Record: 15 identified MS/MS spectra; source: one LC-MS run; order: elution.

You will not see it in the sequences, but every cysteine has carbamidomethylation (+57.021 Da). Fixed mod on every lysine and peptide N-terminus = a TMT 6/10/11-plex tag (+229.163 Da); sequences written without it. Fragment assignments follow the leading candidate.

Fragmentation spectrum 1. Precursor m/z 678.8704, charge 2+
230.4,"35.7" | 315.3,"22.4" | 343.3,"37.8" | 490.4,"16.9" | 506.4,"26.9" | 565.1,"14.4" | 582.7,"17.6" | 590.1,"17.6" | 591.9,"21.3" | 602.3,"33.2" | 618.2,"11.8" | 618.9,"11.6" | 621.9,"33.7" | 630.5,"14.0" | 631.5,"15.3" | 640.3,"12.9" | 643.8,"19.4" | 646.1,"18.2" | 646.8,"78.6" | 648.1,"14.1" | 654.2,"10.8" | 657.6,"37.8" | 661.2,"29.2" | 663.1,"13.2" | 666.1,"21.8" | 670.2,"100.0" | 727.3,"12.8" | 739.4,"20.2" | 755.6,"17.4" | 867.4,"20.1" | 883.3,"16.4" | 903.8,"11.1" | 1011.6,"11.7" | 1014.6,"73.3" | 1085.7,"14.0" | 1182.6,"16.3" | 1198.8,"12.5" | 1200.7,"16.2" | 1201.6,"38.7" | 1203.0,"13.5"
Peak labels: 602.3 y5 | 739.4 y6 +H | 867.4 y7 +Q | 1014.6 y8 +F | 343.3 b1 +I | 490.4 b2 +F | 618.2 b3 +Q | 755.6 b4 +H | 883.3 b5 +Q | 1011.6 b6 +Q | 506.4 b6²⁺ | 1182.6 b8 +GN | 591.9 b8²⁺ | 315.3 a1 | 670.2 prec-H2O²⁺
Best candidate: IFQHQQGNR (confident)

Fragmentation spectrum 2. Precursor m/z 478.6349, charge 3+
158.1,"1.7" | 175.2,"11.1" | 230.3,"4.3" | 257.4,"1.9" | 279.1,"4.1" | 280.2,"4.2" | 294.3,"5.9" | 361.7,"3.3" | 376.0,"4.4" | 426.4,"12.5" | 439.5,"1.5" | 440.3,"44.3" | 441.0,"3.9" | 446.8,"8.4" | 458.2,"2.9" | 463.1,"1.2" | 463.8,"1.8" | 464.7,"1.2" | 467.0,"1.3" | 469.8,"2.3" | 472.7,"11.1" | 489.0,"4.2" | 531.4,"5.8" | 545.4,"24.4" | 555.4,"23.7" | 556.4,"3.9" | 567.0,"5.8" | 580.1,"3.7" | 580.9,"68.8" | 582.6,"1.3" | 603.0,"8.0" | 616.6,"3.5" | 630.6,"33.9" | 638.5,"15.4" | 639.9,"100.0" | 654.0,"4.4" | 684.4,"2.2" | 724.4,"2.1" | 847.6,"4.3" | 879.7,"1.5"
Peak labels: 175.2 y1 +R | 458.2 y4 +LAV | 555.4 y5 +P | 684.4 y6 +E | 847.6 y7 +Y | 294.3 b1²⁺ +K | 376.0 b2²⁺ +Y | 440.3 b3²⁺ +E | 489.0 b4²⁺ +P | 545.4 b5²⁺ +L | 580.9 b6²⁺ +A | 630.6 b7²⁺ +V | 472.7 prec-H2O³⁺ | 556.4 y5 iso1
Best candidate: KYEPLAVR (confident)

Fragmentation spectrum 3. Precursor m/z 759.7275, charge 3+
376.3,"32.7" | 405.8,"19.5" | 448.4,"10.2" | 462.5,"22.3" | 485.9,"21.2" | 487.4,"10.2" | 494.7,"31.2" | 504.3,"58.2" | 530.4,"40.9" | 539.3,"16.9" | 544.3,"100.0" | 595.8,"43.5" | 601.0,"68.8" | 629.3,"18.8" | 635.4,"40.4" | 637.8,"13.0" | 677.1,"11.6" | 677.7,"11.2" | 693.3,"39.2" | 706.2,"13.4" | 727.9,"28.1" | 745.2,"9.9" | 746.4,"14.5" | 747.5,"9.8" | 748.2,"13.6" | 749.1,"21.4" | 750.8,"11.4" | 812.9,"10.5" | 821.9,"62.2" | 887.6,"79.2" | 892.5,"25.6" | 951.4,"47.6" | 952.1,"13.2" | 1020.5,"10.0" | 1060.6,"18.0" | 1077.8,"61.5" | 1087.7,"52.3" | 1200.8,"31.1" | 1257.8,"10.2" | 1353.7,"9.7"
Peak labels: 376.3 y1 +K | 504.3 y2 +Q | 635.4 y3 +M | 892.5 y5 +EQ | 1020.5 y6 +Q | 1077.8 y7 +G | 539.3 y7²⁺ | 595.8 y8²⁺ +I | 494.7 b7²⁺ | 1087.7 b8 +V | 544.3 b8²⁺ | 1200.8 b9 +I | 601.0 b9²⁺ | 1257.8 b10 +G | 629.3 b10²⁺ | 693.3 b11²⁺ +Q | 821.9 b13²⁺ +EQ | 887.6 b14²⁺ +M | 951.4 b15²⁺ +Q | 487.4 y2-NH3 | 746.4 y4-NH3 | 1060.6 y7-NH3 | 749.1 b12-H2O²⁺ | 812.9 b13-H2O²⁺
Best candidate: SHFENSGVIGQEQMQK (confident)

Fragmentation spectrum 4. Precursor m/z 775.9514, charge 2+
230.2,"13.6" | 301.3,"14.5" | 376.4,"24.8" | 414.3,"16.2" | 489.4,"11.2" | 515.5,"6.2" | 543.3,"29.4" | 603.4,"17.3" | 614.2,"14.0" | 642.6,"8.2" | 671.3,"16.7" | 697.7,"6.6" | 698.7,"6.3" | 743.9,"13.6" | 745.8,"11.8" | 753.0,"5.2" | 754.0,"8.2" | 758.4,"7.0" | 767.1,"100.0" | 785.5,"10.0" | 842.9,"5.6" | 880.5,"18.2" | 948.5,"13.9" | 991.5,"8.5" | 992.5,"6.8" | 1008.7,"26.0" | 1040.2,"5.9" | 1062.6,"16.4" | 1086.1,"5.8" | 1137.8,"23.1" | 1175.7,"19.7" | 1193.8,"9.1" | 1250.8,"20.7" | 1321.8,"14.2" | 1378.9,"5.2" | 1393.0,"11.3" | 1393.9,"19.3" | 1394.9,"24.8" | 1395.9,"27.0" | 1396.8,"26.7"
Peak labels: 376.4 y1 +K | 489.4 y2 +L | 603.4 y3 +N | 880.5 y5 +NY | 1008.7 y6 +Q | 1137.8 y7 +E | 1250.8 y8 +L | 301.3 b1 +A | 414.3 b2 +L | 543.3 b3 +E | 671.3 b4 +Q | 785.5 b5 +N | 948.5 b6 +Y | 1062.6 b7 +N | 1175.7 b8 +L | 991.5 y6-NH3 | 515.5 a3 | 767.1 prec-H2O²⁺ | 992.5 y6-NH3 iso1
Best candidate: ALEQNYNLK (confident)

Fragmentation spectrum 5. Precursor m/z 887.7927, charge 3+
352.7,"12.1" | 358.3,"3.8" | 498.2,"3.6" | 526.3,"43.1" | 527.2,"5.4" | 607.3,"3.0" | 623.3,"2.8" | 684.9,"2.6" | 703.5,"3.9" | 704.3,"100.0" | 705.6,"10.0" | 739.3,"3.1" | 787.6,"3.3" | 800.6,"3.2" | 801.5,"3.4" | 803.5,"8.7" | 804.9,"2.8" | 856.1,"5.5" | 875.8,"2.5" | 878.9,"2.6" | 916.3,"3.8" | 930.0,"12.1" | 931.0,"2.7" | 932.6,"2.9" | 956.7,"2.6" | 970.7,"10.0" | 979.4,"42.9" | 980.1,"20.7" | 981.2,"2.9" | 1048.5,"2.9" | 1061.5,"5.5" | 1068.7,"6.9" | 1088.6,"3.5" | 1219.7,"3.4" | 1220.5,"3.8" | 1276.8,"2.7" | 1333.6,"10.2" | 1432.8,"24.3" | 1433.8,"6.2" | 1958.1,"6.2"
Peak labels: 607.3 y3 +CAK | 704.3 y4 +P | 352.7 y4²⁺ | 803.5 y5 +V | 1088.6 y8 +GDL | 1068.7 y19²⁺ | 526.3 b4 | 623.3 b5 +P | 932.6 b8 +PPD | 1061.5 b9 +E | 1219.7 b11 +GT | 1276.8 b12 +G | 787.6 b15²⁺ +PAE | 930.0 b18²⁺ +GDL | 1958.1 b19 +V | 979.4 b19²⁺ | 970.7 b19-H2O²⁺ | 498.2 a4 | 527.2 b4 iso1
Best candidate: GAPAPPPDEGTGPAEGDLVPCAK (confident)

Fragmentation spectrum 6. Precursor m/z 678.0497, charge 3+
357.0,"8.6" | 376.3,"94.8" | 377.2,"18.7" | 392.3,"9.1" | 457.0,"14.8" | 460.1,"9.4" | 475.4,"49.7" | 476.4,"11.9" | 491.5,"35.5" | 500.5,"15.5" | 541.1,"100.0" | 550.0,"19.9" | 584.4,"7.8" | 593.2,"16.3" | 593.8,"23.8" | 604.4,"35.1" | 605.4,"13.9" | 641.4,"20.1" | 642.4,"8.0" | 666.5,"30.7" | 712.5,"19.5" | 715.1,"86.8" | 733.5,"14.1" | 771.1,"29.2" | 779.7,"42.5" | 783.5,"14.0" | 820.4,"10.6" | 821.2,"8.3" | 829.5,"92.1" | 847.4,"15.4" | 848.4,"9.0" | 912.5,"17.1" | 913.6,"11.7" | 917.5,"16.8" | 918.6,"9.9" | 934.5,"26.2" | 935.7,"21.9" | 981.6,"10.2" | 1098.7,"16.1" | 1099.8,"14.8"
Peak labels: 376.3 y1 +K | 475.4 y2 +V | 604.4 y3 +E | 733.5 y4 +E | 847.4 y5 +N | 934.5 y6 +S | 641.4 b4 | 712.5 b5 +A | 783.5 b6 +A | 912.5 b7 +E | 457.0 b7²⁺ | 500.5 b8²⁺ +S | 1098.7 b9 +V | 550.0 b9²⁺ | 715.1 b12²⁺ +SNE | 779.7 b13²⁺ +E | 917.5 y6-NH3 | 491.5 b8-H2O²⁺ | 541.1 b9-H2O²⁺ | 584.4 b10-H2O²⁺ | 377.2 y1 iso1 | 476.4 y2 iso1 | 605.4 y3 iso1 | 642.4 b4 iso1 | 848.4 y5 iso1 | 913.6 b7 iso1 | 918.6 y6-NH3 iso1
Best candidate: NALLAAESVSNEEVK (confident)

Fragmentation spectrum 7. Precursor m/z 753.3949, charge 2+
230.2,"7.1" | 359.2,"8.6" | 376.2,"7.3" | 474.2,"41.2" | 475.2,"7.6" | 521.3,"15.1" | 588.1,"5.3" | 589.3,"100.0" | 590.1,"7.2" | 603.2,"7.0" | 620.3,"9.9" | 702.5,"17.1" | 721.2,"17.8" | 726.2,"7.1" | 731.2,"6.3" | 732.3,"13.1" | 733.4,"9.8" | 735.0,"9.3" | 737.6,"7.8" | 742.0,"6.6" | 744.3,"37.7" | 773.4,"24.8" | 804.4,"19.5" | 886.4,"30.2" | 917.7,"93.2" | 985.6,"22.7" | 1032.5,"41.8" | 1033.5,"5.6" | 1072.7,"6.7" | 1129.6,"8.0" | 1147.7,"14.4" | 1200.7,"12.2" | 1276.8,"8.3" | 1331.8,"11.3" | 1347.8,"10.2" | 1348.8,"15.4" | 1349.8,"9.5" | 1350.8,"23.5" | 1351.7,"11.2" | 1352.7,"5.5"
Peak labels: 521.3 y5 | 620.3 y6 +V | 733.4 y7 +L | 804.4 y8 +A | 917.7 y9 +I | 1032.5 y10 +D | 1147.7 y11 +D | 359.2 b1 +E | 474.2 b2 +D | 589.3 b3 +D | 702.5 b4 +I | 773.4 b5 +A | 886.4 b6 +L | 985.6 b7 +V | 1072.7 b8 +S | 1200.7 b10 +GA | 1331.8 b11 +M | 603.2 y6-NH3 | 744.3 prec-H2O²⁺ | 475.2 b2 iso1 | 590.1 b3 iso1 | 1033.5 y10 iso1
Best candidate: EDDIALVSGAMR (confident)

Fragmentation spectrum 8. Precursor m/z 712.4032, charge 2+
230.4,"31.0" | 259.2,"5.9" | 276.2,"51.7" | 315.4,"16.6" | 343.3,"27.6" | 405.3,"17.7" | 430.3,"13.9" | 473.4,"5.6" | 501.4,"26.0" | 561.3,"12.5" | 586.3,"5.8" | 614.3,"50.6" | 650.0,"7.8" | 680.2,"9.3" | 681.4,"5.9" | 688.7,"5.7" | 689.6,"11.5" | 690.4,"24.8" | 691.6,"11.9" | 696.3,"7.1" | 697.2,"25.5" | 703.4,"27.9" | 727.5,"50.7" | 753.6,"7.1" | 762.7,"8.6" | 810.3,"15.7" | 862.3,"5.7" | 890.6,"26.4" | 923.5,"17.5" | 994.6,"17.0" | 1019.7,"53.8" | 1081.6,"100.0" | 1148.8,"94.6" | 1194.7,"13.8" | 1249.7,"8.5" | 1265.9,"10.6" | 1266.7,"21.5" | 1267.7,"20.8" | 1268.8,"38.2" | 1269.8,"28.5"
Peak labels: 276.2 y2 +TR | 405.3 y3 +E | 810.3 y6 +IYE | 923.5 y7 +L | 994.6 y8 +A | 1081.6 y9 +S | 343.3 b1 +I | 430.3 b2 +S | 501.4 b3 +A | 614.3 b4 +L | 727.5 b5 +I | 890.6 b6 +Y | 1019.7 b7 +E | 1148.8 b8 +E | 1249.7 b9 +T | 259.2 y2-NH3 | 315.4 a1 | 473.4 a3 | 703.4 prec-H2O²⁺
Best candidate: ISALIYEETR (confident)

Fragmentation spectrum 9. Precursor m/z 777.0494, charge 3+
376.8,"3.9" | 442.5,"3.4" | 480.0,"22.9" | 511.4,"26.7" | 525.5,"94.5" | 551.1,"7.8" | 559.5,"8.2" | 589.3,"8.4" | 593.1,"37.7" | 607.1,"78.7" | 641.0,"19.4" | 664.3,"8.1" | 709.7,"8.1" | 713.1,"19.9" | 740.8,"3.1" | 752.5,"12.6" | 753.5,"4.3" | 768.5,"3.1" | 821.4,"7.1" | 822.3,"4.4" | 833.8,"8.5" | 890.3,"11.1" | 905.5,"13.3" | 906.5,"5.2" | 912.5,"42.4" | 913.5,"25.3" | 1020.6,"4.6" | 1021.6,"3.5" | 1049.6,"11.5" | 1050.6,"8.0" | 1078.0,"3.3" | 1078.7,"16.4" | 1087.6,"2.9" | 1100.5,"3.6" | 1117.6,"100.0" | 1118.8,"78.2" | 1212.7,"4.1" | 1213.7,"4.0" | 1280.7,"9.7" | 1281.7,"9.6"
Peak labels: 664.3 y5 | 905.5 y7 +QL | 1117.6 y9 +PD | 559.5 y9²⁺ | 1280.7 y10 +Y | 641.0 y10²⁺ | 709.7 y11²⁺ +H | 442.5 b2 +IV | 589.3 b3 +F | 752.5 b4 +Y | 376.8 b4²⁺ | 912.5 b5 +C | 1049.6 b6 +H | 525.5 b6²⁺ | 1212.7 b7 +Y | 607.1 b7²⁺ | 713.1 b9²⁺ +PD | 833.8 b11²⁺ +QL | 890.3 b12²⁺ +L | 1078.0 b15²⁺ +CTD | 1100.5 y9-NH3 | 753.5 b4 iso1 | 906.5 y7 iso1 | 913.5 b5 iso1 | 1050.6 b6 iso1 | 1118.8 y9 iso1 | 1281.7 y10 iso1
Best candidate: IVFYCHYPDQLLCTDR (confident)

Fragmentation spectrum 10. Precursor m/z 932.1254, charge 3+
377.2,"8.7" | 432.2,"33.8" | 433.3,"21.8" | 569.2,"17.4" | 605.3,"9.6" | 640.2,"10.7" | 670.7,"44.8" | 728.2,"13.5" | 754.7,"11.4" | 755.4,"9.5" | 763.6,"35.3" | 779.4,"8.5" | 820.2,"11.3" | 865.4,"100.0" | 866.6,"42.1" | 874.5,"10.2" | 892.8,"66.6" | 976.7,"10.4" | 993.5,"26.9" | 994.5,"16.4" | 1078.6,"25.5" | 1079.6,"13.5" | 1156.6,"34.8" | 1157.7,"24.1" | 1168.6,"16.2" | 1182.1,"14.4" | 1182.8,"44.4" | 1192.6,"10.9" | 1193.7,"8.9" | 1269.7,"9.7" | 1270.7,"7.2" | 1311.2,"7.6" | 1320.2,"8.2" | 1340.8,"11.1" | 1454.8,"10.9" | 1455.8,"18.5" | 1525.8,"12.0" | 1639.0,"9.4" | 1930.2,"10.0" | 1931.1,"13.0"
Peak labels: 432.2 y3 +PCR | 569.2 y4 +H | 640.2 y5 +A | 865.4 y7 +PQ | 993.5 y8 +Q | 1156.6 y9 +Y | 1269.7 y10 +L | 1340.8 y11 +A | 670.7 y11²⁺ | 1455.8 y12 +D | 377.2 b1 +F | 605.3 b3 +VE | 779.4 b5 +SS | 1078.6 b7 +LW | 1192.6 b8 +N | 1454.8 b10 +FD | 1525.8 b11 +A | 763.6 b11²⁺ | 1639.0 b12 +L | 820.2 b12²⁺ | 1930.2 b14 +YQ | 1182.1 b18²⁺ | 874.5 b6-H2O | 754.7 b11-H2O²⁺ | 728.2 b10²⁺ or y12²⁺ | 892.8 b13-H2O²⁺ or b6 | 866.6 y7 iso1 | 994.5 y8 iso1 | 1079.6 b7 iso1 | 1157.7 y9 iso1 | 1193.7 b8 iso1 | 1270.7 y10 iso1 | 1931.1 b14 iso1
Best candidate: FVESSLWNFDALYQPQAHPCR (confident)

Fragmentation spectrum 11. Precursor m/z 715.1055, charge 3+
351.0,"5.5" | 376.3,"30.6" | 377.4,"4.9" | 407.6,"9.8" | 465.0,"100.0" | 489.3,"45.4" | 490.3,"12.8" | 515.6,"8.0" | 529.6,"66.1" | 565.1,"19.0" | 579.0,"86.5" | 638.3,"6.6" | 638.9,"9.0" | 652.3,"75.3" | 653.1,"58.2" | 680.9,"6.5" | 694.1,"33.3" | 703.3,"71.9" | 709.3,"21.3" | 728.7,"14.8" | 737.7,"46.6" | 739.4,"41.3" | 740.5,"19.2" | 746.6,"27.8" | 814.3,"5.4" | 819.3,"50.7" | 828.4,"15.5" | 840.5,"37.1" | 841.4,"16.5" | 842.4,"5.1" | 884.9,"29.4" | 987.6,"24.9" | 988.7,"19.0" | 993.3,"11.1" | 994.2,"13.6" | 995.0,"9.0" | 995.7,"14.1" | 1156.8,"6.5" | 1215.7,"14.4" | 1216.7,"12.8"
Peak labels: 376.3 y1 +K | 489.3 y2 +L | 739.4 y4 +SY | 840.5 y5 +T | 987.6 y6 +F | 1215.7 y8 +EV | 351.0 b2²⁺ +KL | 407.6 b3²⁺ +I | 465.0 b4²⁺ +D | 529.6 b5²⁺ +E | 1156.8 b6 +V | 579.0 b6²⁺ | 703.3 b8²⁺ +FT | 746.6 b9²⁺ +S | 828.4 b10²⁺ +Y | 884.9 b11²⁺ +L | 694.1 b8-H2O²⁺ | 652.3 y3 or b7²⁺ | 709.3 prec-H2O³⁺ | 377.4 y1 iso1 | 490.3 y2 iso1 | 740.5 y4 iso1 | 841.4 y5 iso1 | 988.7 y6 iso1 | 1216.7 y8 iso1
Best candidate: KLIDEVFTSYLK (confident)

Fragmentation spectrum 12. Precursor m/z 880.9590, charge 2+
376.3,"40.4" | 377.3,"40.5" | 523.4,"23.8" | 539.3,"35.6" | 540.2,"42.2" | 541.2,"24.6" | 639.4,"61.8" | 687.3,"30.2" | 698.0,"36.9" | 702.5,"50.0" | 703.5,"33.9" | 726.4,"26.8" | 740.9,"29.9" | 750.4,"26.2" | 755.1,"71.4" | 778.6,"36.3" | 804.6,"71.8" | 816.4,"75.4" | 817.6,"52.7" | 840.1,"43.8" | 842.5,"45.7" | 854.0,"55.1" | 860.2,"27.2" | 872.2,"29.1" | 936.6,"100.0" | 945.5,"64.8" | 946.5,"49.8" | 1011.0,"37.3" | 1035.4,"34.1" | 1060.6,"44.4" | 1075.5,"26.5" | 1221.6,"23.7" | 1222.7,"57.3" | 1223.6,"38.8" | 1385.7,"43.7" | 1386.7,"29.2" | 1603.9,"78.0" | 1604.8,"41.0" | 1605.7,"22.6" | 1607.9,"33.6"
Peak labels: 376.3 y1 +K | 539.3 y2 +Y | 702.5 y3 +Y | 945.5 y5 +GW | 1221.6 y7 +FE | 377.3 b1 +F | 540.2 b2 +Y | 687.3 b3 +F | 816.4 b4 +E | 1222.7 b7 +GWY | 1385.7 b8 +Y | 523.4 b2-NH3 | 872.2 prec-H2O²⁺ | 946.5 y5 iso1 | 1223.6 b7 iso1 | 1386.7 b8 iso1
Best candidate: FYFEGWYYK (confident)

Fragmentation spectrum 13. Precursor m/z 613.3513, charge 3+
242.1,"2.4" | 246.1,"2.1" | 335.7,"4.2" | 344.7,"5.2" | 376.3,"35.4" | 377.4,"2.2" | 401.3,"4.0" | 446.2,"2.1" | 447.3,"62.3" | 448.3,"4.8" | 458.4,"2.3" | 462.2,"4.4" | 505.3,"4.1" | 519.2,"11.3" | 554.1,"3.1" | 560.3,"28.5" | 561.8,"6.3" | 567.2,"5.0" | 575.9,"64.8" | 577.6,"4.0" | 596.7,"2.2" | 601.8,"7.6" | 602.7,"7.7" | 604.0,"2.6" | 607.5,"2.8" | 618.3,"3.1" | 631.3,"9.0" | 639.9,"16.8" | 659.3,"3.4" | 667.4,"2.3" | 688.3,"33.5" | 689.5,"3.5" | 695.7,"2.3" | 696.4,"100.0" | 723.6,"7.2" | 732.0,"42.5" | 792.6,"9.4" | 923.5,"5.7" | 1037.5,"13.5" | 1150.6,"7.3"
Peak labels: 376.3 y1 +K | 447.3 y2 +A | 560.3 y3 +L | 344.7 y4²⁺ +Q | 401.3 y5²⁺ +I | 458.4 y6²⁺ +N | 448.3 b2 +AF | 792.6 b5 +TGW | 923.5 b6 +M | 462.2 b6²⁺ | 1037.5 b7 +N | 519.2 b7²⁺ | 1150.6 b8 +I | 575.9 b8²⁺ | 639.9 b9²⁺ +Q | 732.0 b11²⁺ +LA | 631.3 b9-H2O²⁺ or b9-NH3²⁺ | 377.4 y1 iso1
Best candidate: AFTGWMNIQLAK (confident)

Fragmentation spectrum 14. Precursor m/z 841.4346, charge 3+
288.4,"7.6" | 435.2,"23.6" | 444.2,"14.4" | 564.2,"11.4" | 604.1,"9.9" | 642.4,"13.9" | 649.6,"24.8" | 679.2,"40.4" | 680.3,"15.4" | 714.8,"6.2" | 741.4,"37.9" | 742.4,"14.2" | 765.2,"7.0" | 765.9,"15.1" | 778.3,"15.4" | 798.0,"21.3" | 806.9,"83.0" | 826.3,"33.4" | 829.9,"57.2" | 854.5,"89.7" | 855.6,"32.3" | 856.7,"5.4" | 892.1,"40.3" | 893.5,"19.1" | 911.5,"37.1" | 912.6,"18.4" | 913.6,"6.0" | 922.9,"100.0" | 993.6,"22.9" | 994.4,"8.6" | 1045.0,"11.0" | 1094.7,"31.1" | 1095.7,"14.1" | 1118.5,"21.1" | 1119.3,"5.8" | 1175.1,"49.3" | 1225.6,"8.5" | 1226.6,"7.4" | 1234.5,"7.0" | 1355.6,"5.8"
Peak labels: 288.4 y2 +LR | 435.2 y3 +F | 564.2 y4 +E | 679.2 y5 +D | 778.3 y6 +V | 993.6 y8 +TN | 1094.7 y9 +T | 1225.6 y10 +M | 642.4 b4 | 741.4 b5 +V | 854.5 b6 +I | 911.5 b7 +G | 649.6 b10²⁺ +PCE | 714.8 b11²⁺ +M | 922.9 b15²⁺ | 1118.5 b18²⁺ +DEF | 893.5 b7-H2O | 680.3 y5 iso1 | 742.4 b5 iso1 | 855.6 b6 iso1 | 912.6 b7 iso1 | 994.4 y8 iso1 | 1095.7 y9 iso1 | 1226.6 y10 iso1
Best candidate: ALLDVIGPCEMTTNVDEFLR (confident)

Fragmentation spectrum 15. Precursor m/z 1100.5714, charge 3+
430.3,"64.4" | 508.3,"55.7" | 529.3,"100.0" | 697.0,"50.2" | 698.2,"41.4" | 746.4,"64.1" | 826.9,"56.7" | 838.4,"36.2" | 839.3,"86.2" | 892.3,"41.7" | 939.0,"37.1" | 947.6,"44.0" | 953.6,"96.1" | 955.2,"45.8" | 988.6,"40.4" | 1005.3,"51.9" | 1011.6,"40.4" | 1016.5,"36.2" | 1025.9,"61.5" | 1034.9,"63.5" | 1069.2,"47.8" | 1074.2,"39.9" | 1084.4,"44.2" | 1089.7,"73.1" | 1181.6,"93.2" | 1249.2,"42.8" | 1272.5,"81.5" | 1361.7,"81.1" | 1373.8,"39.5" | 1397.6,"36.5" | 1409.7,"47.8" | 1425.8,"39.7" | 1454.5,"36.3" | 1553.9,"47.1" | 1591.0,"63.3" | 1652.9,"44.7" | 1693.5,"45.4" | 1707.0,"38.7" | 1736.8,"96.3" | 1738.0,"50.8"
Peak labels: 508.3 y4 | 1181.6 y10 | 1409.7 y12 +DI | 1652.9 y14 +GW | 826.9 y14²⁺ | 430.3 b2 +SL | 529.3 b3 +V | 1591.0 b13 | 1361.7 b23²⁺ | 1454.5 b25²⁺ +AD | 953.6 b7 or y8
Best candidate: SLVPLVDPTQIVVGGWDINNM[+15.9949]NLADAM[+15.9949]R (probable)

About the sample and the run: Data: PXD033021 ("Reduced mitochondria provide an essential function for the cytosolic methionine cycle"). The sample analysed here came from Paratrimastix pyriformis. Recorded for this sample: material: cells; tmt channels: differential centrifugation subcellular fractions (LOPIT). The protease here was trypsin. Measured on Orbitrap Fusion (CID). Expect fragment mass errors of up to 0.5 m/z.